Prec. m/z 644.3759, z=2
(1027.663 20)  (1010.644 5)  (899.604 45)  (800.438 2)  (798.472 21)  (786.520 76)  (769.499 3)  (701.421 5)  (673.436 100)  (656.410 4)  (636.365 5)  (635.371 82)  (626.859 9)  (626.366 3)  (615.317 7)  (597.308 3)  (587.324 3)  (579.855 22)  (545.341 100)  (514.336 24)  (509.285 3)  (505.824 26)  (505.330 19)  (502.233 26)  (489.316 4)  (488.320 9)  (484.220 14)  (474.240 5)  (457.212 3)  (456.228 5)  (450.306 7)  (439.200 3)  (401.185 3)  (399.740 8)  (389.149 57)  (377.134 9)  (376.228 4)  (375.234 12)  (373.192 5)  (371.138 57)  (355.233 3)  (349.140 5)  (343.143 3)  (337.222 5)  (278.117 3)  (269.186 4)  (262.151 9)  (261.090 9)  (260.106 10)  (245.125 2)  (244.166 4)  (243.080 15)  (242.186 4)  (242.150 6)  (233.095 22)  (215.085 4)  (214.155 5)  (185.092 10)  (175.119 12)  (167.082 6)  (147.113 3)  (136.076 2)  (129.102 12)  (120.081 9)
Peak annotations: [(175.12, "y1 +R"), (262.15, "y2 +S"), (375.23, "y3 +L"), (488.32, "y4 +L"), (545.34, "y5 +G"), (673.44, "y6 +K"), (337.22, "y6(2+)"), (786.52, "y7 +L"), (899.60, "y8 +L"), (450.31, "y8(2+)"), (1027.66, "y9 +Q"), (514.34, "y9(2+)"), (579.86, "y10(2+) +M"), (261.09, "b2 +EM"), (389.15, "b3 +Q"), (502.23, "b4 +L"), (615.32, "b5 +L"), (800.44, "b7 +KG"), (245.13, "y2-17"), (656.41, "y6-17"), (769.50, "y7-17"), (1010.64, "y9-17"), (505.33, "y9-18(2+)"), (505.82, "y9-17(2+)"), (243.08, "b2-18"), (371.14, "b3-18"), (484.22, "b4-18"), (597.31, "b5-18"), (233.10, "a2"), (474.24, "a4"), (587.32, "a5"), (635.37, "parent-18(2+)"), (214.16, "internal QL-28"), (242.15, "internal QL"), (242.19, "internal LK"), (260.11, "internal MQ"), (355.23, "internal QLL"), (373.19, "internal MQL")]
Possible peptides: {"EMQLLKGLLSR": "secure, 99%"}
Calculated mass: 1286.7380 Da
Cleavages seen: 10 of 10
Measured neutral mass: 1286.737 Da
Order taken from the database: none

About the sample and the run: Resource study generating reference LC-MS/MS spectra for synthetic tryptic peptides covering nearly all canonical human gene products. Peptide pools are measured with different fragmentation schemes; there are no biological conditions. Sample details: run type: standard. Tandem mass spectra were obtained by HCD. Material: synthetic peptides.